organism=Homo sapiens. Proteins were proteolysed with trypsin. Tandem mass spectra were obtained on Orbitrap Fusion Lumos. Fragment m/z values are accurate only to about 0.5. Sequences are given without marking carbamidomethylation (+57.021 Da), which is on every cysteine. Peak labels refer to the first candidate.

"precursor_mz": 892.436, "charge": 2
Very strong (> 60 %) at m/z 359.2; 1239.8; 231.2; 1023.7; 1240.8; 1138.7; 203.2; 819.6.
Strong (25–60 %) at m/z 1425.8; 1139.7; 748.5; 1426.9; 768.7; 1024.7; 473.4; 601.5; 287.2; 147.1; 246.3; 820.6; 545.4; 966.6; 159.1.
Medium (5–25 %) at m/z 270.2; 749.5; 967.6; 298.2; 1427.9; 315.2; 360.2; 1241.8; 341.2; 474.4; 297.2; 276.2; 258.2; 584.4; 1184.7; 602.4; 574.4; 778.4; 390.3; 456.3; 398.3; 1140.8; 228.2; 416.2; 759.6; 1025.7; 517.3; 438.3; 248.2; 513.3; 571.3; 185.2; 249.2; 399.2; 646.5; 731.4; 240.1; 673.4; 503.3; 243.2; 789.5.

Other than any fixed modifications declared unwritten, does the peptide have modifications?
No, none to report.

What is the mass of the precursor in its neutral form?
With 1.00728 as the proton mass, (m/z − 1.00728) × 2 = 1782.857 Da.

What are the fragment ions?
{"b3+": 359.2, "y11+": 1239.8, "b2+": 231.2, "y9+": 1023.7, "y11+ M+1": 1240.8, "y10+": 1138.7, "a2+": 203.2, "y7+": 819.6, "y12+": 1425.8, "y10+ M+1": 1139.7, "y6+": 748.5, "y12+ M+1": 1426.9, "y9+ M+1": 1024.7, "y4+": 473.4, "y5+": 601.5, "y1+": 147.1, "y2+": 246.3, "y7+ M+1": 820.6, "b4+": 545.4, "y8+": 966.6, "imm(W)": 159.1, "y6+ M+1": 749.5, "y8+ M+1": 967.6, "b3+ M+1": 360.2, "b3-H2O+": 341.2, "y5-NH3+": 584.4, "y5+ M+1": 602.4, "y4-NH3+": 456.3, "y2-H2O+": 228.2, "a4+": 517.3, "b5+": 646.5, "y6-NH3+": 731.4}

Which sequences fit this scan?
TEQWTDGFAFQNLVK
Posterior probability: 99%